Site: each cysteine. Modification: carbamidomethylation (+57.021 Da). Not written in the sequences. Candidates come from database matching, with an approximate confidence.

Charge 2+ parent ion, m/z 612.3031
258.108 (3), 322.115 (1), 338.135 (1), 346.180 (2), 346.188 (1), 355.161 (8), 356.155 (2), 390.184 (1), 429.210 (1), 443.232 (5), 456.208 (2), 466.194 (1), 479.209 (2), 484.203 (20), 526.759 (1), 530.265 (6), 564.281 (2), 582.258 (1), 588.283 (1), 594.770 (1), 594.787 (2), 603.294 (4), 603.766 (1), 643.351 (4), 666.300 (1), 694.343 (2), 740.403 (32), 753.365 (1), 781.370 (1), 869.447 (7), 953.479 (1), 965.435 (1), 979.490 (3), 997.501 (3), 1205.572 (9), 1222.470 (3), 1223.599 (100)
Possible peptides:
  PEQEPLSPNGR (very high)
Monoisotopic mass: 1222.5942 Da
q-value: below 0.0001
Source protein: Vacuolar amino acid transporter 1 (AVT1, P47082)
Neutral mass: 1222.592 Da
Labelled peaks:
1223.599 → parent
740.403 → y7
484.203 → b4
355.161 → b3
869.447 → y8
530.265 → y5
443.232 → y4
603.294 → parent-H2O 2+
643.351 → y6
979.490 → y9-H2O
258.108 → int. EQ
997.501 → y9
694.343 → b6
456.208 → a4
346.180 → y3
356.155 → int. SPNG
466.194 → b4-H2O
338.135 → b3-NH3
781.370 → b7

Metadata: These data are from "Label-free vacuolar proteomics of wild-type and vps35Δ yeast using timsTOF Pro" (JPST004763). The sample was prepared from Saccharomyces cerevisiae. Recorded for this sample: strain: BY4741; material: isolated vacuoles; genotype: vps35 deletion; time: stationary phase. The peptides result from digestion with trypsin. Acquisition instrument: timsTOF Pro.